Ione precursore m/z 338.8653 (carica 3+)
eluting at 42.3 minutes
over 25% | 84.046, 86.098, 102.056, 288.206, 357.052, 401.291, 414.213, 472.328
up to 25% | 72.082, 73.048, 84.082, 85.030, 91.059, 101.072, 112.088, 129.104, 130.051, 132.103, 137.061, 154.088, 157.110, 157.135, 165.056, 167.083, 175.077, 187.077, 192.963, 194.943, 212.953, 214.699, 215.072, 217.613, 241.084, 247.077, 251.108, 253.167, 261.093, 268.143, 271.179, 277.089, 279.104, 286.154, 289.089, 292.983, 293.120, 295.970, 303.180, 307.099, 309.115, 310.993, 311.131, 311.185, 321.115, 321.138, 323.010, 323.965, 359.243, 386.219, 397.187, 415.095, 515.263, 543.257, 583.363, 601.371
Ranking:
  REQEAIRL (0.85)
  REQELALR (0.10)
Modified residues: none
Theoretical neutral mass: 1013.5618 Da
Precursor mass error: +12.1 ppm
Intensity explained: 42%
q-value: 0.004
Organism: Homo sapiens
Labelled peaks, assuming the first: y1 at 132.103, y2 at 288.206, y3 at 401.291, y4 at 472.328, y5 at 601.371, b2 at 286.154, b3 at 414.213, b4 at 543.257, y2-NH3 at 271.179, y5-H2O at 583.363, b2-H2O at 268.143, b3-NH3 at 397.187, a3 at 386.219, a4 at 515.263, imm(E-H2O) at 84.046, imm(L/I) at 86.098, imm(Q) at 101.072, imm(E) at 102.056, imm(R-NH3) at 112.088

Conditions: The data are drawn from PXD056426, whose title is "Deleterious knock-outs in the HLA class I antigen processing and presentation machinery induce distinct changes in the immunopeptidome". Material from Homo sapiens was analysed. Conditions of this sample: strain: HAP1; material: cultured cells; extract: HLA class I immunopeptides (W6/32 immunoprecipitation). No protease step here; the peptides were measured undigested. Acquisition details: instrument Q Exactive HF, fragmentation HCD.